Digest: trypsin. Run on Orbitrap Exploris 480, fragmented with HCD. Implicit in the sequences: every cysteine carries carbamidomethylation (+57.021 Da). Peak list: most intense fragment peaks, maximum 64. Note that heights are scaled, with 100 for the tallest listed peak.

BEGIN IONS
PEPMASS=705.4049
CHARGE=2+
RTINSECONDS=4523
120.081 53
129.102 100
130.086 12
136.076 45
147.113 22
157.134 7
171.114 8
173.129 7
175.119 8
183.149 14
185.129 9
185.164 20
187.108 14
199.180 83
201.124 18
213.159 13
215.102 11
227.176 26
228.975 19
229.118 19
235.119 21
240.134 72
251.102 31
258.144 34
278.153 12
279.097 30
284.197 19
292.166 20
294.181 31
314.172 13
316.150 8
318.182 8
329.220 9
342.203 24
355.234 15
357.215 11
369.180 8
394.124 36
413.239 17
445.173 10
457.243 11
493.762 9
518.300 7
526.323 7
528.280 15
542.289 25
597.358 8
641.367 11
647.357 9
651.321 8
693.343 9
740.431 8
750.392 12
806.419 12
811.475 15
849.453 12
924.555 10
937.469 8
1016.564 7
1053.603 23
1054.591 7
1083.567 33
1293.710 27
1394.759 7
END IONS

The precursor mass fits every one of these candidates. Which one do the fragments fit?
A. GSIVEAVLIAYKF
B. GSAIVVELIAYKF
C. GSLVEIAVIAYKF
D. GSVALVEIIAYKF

C

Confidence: very strong, 99%
What each peak is: 294.181 (y2); 457.243 (y3); 528.280 (y4); 641.367 (y5); 740.431 (y6); 811.475 (y7); 924.555 (y8); 1053.603 (y9); 258.144 (b3); 357.215 (b4); 518.300 (y9-H2O^2+); 240.134 (b3-H2O); 329.220 (a4); 284.197 (IAV internal); 314.172 (EIA internal); 342.203 (LVE internal); 355.234 (AVIA internal); 413.239 (VEIA internal); 120.081 (Imm-F); 136.076 (Imm-Y)